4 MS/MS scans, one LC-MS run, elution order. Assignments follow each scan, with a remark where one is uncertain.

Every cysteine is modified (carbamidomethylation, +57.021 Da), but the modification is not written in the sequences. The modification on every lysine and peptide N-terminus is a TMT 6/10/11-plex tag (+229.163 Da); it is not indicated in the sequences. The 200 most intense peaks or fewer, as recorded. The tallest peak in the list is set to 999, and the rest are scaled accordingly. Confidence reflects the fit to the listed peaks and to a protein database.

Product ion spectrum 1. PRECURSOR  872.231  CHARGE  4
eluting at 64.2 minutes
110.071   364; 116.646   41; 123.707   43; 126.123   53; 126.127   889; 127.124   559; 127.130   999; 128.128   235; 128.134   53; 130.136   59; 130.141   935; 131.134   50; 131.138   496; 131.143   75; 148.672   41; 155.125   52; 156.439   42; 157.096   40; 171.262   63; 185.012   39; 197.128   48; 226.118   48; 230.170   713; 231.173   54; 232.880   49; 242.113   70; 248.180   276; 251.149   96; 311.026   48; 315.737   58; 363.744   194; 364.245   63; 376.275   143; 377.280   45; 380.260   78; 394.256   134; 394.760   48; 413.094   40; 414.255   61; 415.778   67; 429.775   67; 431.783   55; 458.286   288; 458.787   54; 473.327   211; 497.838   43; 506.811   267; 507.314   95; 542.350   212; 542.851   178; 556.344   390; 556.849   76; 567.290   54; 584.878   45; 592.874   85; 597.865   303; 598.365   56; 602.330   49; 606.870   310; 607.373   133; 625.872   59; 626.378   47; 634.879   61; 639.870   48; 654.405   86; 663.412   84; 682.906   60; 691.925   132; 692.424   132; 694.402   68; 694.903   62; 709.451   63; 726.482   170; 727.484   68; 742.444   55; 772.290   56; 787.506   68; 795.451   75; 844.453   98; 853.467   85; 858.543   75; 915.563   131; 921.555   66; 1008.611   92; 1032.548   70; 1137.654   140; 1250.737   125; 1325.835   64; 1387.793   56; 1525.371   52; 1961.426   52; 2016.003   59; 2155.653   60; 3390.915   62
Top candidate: KAEAGPVTLGTTVDTTHLENVS[Phospho]PRPK (prob. 99%)
What each peak is: immonium H = 110.071, reporter = 126.123, reporter = 126.127, reporter = 127.124, reporter = 127.130, reporter = 128.128, reporter = 128.134, reporter = 130.136, reporter = 130.141, reporter = 131.134, reporter = 131.138, reporter = 131.143, int(PV) = 197.128, int(AGP) = 226.118, tag ion = 230.170, tag ion M+1 = 231.173, int(HL) = 251.149, y4(2+) = 363.744, y4(2+) M+1 = 364.245, y1 = 376.275, y1 M+1 = 377.280, b3(2+) = 394.256, b3(2+) M+1 = 394.760, b4(2+) = 429.775, b5(2+) = 458.286, b5(2+) M+1 = 458.787, y2 = 473.327, b6(2+) = 506.811, b6(2+) M+1 = 507.314, b7(2+) = 556.344, b7(2+) M+1 = 556.849, b8-H2O(2+) = 597.865, b8-H2O(2+) M+1 = 598.365, b8(2+) = 606.870, b8(2+) M+1 = 607.373, y9-H3PO4(2+) = 625.872, y9-H3PO4(2+) M+1 = 626.378, b9-H2O(2+) = 654.405, b9(2+) = 663.412, b10(2+) = 691.925, b10(2+) M+1 = 692.424, y10-H3PO4(2+) = 694.402, y10-H3PO4(2+) M+1 = 694.903, y4-NH3 = 709.451, y4 = 726.482, y4 M+1 = 727.484, b11(2+) = 742.444, b3 = 787.506, y12-H3PO4(2+) = 795.451, b4 = 858.543, b5 = 915.563, y7-H3PO4 = 1008.611, y8-H3PO4 = 1137.654, y9-H3PO4 = 1250.737, y10-H3PO4 = 1387.793

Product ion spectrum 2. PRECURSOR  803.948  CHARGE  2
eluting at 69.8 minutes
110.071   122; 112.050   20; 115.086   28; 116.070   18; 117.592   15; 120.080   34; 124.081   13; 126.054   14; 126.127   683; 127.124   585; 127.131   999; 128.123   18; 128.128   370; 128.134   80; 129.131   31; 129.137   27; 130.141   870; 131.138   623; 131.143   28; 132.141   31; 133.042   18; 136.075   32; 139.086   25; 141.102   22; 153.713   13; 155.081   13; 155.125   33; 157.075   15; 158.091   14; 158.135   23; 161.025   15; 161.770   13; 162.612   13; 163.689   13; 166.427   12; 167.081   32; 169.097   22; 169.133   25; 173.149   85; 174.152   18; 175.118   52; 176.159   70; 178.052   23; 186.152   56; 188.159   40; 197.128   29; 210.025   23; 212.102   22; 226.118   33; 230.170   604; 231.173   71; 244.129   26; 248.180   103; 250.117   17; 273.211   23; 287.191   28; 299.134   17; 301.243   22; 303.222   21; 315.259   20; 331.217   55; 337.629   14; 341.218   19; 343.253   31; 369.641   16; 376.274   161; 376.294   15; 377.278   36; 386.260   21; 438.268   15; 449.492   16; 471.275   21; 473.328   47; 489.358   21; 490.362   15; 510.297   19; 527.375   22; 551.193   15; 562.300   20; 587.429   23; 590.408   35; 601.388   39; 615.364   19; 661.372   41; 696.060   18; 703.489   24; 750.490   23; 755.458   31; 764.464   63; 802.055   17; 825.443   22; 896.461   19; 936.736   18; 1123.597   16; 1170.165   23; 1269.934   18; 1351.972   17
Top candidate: TSGSVY[Phospho]ITLK (prob. 90%)
What each peak is: reporter = 126.127, reporter = 127.124, reporter = 127.131, reporter = 128.123, reporter = 128.128, reporter = 128.134, reporter = 129.131, reporter = 129.137, reporter = 130.141, reporter = 131.138, reporter = 131.143, reporter M+1 = 132.141, immonium Y = 136.075, tag ion = 230.170, tag ion M+1 = 231.173, a1 = 303.222, b1 = 331.217, y1 = 376.274, y1 M+1 = 377.278, y2 = 489.358, b4 = 562.300, y3 = 590.408, b5 = 661.372, y4 = 703.489

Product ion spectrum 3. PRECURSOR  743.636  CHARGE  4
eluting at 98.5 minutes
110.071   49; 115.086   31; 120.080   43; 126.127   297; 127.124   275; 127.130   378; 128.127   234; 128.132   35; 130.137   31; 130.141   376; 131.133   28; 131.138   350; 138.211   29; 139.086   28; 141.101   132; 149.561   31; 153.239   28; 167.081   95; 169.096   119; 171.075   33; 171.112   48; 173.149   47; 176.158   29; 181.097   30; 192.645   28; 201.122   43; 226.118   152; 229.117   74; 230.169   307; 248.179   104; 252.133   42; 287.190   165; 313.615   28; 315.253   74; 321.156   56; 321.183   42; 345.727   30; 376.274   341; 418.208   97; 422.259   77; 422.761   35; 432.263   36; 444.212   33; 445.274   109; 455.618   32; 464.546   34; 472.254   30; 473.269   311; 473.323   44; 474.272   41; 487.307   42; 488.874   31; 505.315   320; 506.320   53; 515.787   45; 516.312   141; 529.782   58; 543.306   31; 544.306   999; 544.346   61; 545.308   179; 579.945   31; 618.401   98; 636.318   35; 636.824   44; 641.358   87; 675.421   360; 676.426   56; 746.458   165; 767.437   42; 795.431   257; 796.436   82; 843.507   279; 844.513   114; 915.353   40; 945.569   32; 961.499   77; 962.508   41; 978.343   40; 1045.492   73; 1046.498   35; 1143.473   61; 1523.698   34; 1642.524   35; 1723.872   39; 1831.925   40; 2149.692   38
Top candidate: GWAPPGPS[Phospho]PSSGALDLLDTPAGLEK (prob. 95%)
What each peak is: reporter = 126.127, reporter = 127.124, reporter = 127.130, reporter = 128.127, reporter = 128.132, reporter = 130.137, reporter = 130.141, reporter = 131.133, reporter = 131.138, int(AP-CO) = 141.101, int(AP) = 169.096, int(GL) = 171.112, int(LD-CO) = 201.122, int(PAG) = 226.118, int(LD) = 229.117, tag ion = 230.169, int(PPG) = 252.133, b1 = 287.190, y1 = 376.274, y6(2+) = 422.259, y6(2+) M+1 = 422.761, a2 = 445.274, b2 = 473.269, b2 M+1 = 474.272, y2-H2O = 487.307, y2 = 505.315, y2 M+1 = 506.320, a3 = 516.312, b3 = 544.306, b3 M+1 = 545.308, y3 = 618.401, b4 = 641.358, y4 = 675.421, y4 M+1 = 676.426, y5 = 746.458, a6 = 767.437, b6 = 795.431, b6 M+1 = 796.436, y6 = 843.507, y6 M+1 = 844.513, b8-H3PO4 = 961.499, b8-H3PO4 M+1 = 962.508

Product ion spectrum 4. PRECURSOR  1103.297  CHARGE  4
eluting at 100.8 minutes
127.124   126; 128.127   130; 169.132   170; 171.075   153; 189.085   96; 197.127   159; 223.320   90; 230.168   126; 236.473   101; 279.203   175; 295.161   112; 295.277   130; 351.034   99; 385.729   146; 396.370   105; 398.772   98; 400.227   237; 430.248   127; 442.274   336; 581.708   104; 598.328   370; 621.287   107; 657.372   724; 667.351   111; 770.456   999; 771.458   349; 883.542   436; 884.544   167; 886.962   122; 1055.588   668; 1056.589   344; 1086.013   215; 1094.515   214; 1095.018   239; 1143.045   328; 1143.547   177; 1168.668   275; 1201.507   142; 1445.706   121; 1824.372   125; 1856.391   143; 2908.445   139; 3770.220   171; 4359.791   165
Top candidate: EALNIIGDISTSTVSTPVPPPVDDTWLQSASSHS[Phospho]PTPQR (prob. 80%)
What each peak is: reporter = 127.124, reporter = 128.127, int(PV-CO) = 169.132, int(ST-H2O) = 171.075, int(ST) = 189.085, int(PV) = 197.127, tag ion = 230.168, y3 = 400.227, b2 = 430.248, y5 = 598.328, int(PPPVDD) = 621.287, b4 = 657.372, y6-H3PO4 = 667.351, b5 = 770.456, b5 M+1 = 771.458, b6 = 883.542, b6 M+1 = 884.544, b8 = 1055.588, b8 M+1 = 1056.589, y20-H3PO4(2+) = 1094.515, y20-H3PO4(2+) M+1 = 1095.018, y21-H3PO4(2+) = 1143.045, y21-H3PO4(2+) M+1 = 1143.547, b9 = 1168.668

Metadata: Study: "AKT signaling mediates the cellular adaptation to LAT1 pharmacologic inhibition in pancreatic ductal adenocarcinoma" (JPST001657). The material is from Homo sapiens. The enzyme used for digestion was trypsin. MS used: Q Exactive.